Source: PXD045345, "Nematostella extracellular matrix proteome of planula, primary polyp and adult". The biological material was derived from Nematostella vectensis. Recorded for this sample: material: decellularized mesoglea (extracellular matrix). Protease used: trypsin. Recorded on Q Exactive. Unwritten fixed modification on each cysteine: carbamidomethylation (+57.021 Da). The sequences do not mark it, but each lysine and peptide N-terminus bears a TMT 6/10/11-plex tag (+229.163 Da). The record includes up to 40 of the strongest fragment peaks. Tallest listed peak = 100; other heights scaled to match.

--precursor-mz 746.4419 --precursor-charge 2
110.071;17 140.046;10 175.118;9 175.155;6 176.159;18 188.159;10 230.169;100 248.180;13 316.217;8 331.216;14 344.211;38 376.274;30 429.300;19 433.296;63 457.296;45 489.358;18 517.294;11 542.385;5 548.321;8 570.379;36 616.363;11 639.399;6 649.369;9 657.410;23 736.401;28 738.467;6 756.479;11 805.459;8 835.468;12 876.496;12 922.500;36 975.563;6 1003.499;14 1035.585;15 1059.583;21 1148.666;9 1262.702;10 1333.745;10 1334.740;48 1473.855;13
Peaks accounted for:
- 376.27: y1+
- 489.36: y2+
- 805.46: y5+
- 876.50: y6+
- 975.56: y7+
- 331.22: b1+
- 517.29: b2+
- 616.36: b3+
- 1003.50: b7+
- 230.17: cleaved tag
Suggested sequence: TWVASNDIK
Confidence: 90%
Other possibilities: nothing close
Calculated mass: 1490.8499 Da
Precursor error: +13.0 ppm
Explained intensity: 29%
Bond coverage: 6 of 8
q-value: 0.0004
Species: Nematostella vectensis
Stretches of unproven order: S5-D7